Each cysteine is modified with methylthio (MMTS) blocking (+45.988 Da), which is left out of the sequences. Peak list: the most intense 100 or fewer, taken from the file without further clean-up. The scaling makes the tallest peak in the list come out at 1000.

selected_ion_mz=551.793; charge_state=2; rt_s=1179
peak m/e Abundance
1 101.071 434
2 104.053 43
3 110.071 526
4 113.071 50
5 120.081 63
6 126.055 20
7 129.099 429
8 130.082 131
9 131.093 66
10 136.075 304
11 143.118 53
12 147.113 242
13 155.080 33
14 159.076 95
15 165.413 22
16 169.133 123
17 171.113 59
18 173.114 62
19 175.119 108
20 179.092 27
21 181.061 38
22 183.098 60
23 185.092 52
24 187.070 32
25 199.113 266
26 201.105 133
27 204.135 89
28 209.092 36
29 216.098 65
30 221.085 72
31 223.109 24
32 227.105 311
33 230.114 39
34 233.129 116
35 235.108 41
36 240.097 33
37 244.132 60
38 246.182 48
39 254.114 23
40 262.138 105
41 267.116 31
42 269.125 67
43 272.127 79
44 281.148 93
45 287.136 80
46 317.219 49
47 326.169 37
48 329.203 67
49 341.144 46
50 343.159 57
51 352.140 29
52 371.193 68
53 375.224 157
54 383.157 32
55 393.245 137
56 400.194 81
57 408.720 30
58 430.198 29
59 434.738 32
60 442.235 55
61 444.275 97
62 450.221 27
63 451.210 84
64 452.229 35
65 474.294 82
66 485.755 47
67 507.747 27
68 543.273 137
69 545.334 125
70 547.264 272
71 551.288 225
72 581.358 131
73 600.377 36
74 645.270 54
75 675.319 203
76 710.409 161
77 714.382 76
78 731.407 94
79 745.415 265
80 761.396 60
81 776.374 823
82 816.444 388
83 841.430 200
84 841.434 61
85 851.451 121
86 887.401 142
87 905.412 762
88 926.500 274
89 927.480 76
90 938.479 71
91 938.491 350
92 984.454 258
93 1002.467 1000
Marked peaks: {"147.113": "y_1", "262.138": "y_2", "375.224": "y_3", "474.294": "y_4", "545.334": "y_5", "745.415": "y_7", "816.444": "y_8", "408.720": "y_8++", "159.076": "b_2", "287.136": "b_3", "841.434": "b_9", "244.132": "y_2-H2O", "926.500": "y_9-H2O", "927.480": "y_9-NH3", "269.125": "b_3-H2O", "341.144": "b_4-NH3", "543.273": "parent-NH3++", "101.071": "immonium Q"}
Peptide call: ASQAAEAVLDK
Confidence: confident, 99%
PTMs: none; Molecular formula: C46H79N13O18; Calculated mass: 1101.5666 Da; Intensity explained: 22%; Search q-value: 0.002; Protein match: Very long-chain specific acyl-CoA dehydrogenase, mitochondrial (ACADVL, A0AAD8CLM6); Observed mass: 1101.571 Da; Specificity: one end was not made by the enzyme; Residues the ladder does not order: A1-S2, A5-E6

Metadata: The sample was prepared from Acipenser baerii. Protease for the digest: trypsin. The data come from Orbitrap Exploris 480.